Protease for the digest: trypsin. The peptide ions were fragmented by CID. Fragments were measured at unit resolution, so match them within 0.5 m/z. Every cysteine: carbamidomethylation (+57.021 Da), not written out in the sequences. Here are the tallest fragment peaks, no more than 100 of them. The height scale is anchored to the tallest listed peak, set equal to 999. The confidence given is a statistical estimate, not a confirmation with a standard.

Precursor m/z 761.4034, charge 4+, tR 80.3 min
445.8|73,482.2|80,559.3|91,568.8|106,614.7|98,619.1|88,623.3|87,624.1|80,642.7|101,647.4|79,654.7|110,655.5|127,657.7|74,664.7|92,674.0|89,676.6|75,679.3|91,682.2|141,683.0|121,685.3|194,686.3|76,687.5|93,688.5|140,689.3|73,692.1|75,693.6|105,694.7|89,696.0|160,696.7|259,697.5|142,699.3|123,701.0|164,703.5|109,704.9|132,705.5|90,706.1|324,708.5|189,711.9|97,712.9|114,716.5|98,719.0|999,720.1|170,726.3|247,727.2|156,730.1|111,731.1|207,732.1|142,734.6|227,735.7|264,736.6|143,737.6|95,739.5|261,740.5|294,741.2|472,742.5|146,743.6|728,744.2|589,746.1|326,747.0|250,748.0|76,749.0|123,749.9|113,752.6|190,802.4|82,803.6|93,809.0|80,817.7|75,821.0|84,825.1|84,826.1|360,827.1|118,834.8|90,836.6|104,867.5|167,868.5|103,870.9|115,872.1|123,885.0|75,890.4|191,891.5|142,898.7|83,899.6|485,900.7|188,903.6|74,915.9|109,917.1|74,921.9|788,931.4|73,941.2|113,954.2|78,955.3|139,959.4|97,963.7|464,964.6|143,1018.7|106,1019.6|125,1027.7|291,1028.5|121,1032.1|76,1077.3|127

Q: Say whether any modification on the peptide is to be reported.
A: No modification to report.

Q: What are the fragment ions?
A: 445.8 (b8++), 739.5 (y7), 826.1 (y15++), 867.5 (y8), 868.5 (y8 M+1), 899.6 (y16++), 903.6 (b16++), 954.2 (b17++), 963.7 (y17++), 1027.7 (y18++), 1032.1 (b18++), 1077.3 (y19++)

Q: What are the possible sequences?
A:
  ELHLLGVQVQQFQDVATRLQTAYAGEK (0.99)

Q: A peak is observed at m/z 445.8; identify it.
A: Ion: b8++. m/z: 445.8. Corresponds to the first 8 residues (ELHLLGVQ), charge 2+.